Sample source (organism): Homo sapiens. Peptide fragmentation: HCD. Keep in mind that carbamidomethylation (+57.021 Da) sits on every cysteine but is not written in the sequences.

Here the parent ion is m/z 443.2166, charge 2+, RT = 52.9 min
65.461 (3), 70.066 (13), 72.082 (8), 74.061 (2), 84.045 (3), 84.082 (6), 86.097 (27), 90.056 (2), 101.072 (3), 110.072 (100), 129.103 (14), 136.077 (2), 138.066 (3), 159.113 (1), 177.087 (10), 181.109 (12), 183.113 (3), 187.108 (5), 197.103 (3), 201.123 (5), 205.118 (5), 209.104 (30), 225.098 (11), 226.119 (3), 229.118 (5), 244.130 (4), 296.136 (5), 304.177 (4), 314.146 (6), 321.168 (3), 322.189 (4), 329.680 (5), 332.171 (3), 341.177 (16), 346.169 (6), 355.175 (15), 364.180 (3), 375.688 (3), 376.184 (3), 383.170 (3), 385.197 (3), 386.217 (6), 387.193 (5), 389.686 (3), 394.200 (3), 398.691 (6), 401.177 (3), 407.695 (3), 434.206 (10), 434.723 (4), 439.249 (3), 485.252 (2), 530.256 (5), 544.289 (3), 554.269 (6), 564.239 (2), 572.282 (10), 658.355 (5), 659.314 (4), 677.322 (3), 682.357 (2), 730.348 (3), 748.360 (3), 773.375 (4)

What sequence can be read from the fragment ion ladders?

The precursor m/z of 443.2166 at charge 2+ translates to a neutral mass of 884.419 Da.

The y-ion series, read from the C-terminus, with a start of 19.018 (water plus a proton):
y1 90.056: +71.038 = A
y2 177.087: +87.031 = S
y3 314.146: +137.059 = H
y4 401.177: +87.031 = S
y5 564.239: +163.062 = Y
y6 677.322: +113.083 = L/I
y7 748.360: +71.038 = A
Taking the last y ion from MH+ leaves 137.07 = H

b ions in order from the N-terminus, measured from a proton (1.007):
b2 209.104: +208.097 = a gap that fits A + H (order open)
b3 322.189: +113.085 = L/I
b4 485.252: +163.063 = Y
b5 572.282: +87.030 = S
From the last b ion to the whole peptide (MH+, less water): 295.13 = an unassigned stretch

The match is the peptide HALYSHSA. Its calculated mass is 884.414 Da. Note that the steps do not separate L from I.

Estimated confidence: 99%
Fragment matches: 86.10 imm L/I; 90.06 y1; 110.07 imm H; 136.08 imm Y; 177.09 y2; 181.11 a2; 197.10 internal SH-CO; 209.10 b2; 225.10 internal SH; 296.14 y3-H2O; 304.18 b3-H2O; 314.15 y3; 322.19 b3; 346.17 b6-H2O++; 355.18 b6++; 383.17 y4-H2O; 389.69 b7-H2O++; 398.69 b7++; 401.18 y4; 434.21 precursor-H2O++; 485.25 b4; 544.29 a5; 554.27 b5-H2O; 564.24 y5; 572.28 b5; 659.31 y6-H2O; 677.32 y6; 730.35 y7-H2O; 748.36 y7